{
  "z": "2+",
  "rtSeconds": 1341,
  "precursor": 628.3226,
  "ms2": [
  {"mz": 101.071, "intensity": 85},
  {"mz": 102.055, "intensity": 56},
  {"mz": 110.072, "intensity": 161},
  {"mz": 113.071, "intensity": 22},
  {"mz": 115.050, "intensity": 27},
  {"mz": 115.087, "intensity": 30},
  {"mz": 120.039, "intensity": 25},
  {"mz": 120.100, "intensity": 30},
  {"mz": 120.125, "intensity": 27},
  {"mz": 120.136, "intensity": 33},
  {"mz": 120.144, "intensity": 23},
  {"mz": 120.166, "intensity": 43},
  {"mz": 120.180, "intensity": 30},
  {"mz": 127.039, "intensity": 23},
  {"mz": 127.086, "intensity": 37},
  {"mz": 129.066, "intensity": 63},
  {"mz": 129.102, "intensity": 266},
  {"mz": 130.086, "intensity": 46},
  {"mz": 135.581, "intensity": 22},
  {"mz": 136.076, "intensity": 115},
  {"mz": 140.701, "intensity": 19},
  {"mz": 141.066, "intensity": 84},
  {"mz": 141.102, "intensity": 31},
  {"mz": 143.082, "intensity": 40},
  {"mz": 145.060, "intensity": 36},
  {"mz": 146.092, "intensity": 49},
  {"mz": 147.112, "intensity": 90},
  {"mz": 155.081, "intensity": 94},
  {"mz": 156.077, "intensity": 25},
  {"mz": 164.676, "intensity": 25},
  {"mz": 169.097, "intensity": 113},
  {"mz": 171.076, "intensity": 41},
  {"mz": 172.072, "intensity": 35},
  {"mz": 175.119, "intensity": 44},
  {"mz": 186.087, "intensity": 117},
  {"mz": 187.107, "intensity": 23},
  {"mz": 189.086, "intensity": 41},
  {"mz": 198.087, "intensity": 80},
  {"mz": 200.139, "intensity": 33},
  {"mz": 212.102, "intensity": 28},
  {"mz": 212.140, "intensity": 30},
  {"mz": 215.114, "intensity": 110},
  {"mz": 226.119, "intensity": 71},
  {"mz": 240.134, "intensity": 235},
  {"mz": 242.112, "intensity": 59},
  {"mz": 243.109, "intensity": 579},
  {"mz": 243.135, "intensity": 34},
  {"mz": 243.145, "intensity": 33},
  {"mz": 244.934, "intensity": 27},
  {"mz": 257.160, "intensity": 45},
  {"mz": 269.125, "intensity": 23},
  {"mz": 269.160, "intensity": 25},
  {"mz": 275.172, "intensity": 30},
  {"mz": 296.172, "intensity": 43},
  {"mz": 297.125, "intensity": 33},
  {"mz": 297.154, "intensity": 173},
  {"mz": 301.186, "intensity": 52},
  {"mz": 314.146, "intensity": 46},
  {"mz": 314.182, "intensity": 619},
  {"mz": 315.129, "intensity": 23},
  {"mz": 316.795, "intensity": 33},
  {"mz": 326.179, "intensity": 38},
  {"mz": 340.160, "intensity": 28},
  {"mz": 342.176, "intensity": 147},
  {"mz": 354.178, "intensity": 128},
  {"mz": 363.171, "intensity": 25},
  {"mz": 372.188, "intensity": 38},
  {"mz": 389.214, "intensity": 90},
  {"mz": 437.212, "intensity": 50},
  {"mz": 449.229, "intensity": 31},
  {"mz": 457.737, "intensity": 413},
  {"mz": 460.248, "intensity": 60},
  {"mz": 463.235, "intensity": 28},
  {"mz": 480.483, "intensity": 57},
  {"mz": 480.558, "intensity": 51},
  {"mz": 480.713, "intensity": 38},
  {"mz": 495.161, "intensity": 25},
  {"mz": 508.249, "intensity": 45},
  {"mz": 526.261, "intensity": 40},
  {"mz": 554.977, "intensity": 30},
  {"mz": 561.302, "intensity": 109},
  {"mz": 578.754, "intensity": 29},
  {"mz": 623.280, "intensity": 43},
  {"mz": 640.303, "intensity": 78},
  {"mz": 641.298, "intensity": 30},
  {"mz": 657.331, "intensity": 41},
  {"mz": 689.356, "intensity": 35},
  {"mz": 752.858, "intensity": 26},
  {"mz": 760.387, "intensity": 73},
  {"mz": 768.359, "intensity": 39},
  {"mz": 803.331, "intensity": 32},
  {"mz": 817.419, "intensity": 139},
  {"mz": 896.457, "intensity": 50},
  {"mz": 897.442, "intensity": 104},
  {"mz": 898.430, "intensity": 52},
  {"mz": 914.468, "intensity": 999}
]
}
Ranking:
1. GGAGVPGAQTANQK - 0.99
Mods: none | Intensity explained: 62% | Backbone bonds with an ion: 12 of 13 | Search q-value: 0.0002 | Observed mass: 1254.631 Da | Order taken from the database: none
Peak annotations: 101.071 = imm(Q) | 115.050 = b2 | 127.086 = internal-PG-28 | 129.066 = internal-GA | 129.102 = y1-18 | 130.086 = y1-17 | 147.112 = y1 | 155.081 = internal-PG | 186.087 = b3 | 215.114 = a4 | 226.119 = internal-PGA | 243.109 = b4 | 257.160 = y2-18 | 275.172 = y2 | 314.146 = internal-ANQ | 314.182 = a5 | 342.176 = b5 | 354.178 = internal-PGAQ | 372.188 = y3-17 | 389.214 = y3 | 449.229 = y9-17(2+) | 457.737 = y9(2+) | 460.248 = y4 | 526.261 = internal-PGAQTA | 561.302 = y5 | 689.356 = y6 | 760.387 = y7 | 817.419 = y8 | 896.457 = y9-18 | 897.442 = y9-17 | 914.468 = y9

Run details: The sample derives from Drosophila melanogaster. Proteolytic enzyme: trypsin. The instrument in this experiment was Q Exactive; ions were fragmented by HCD.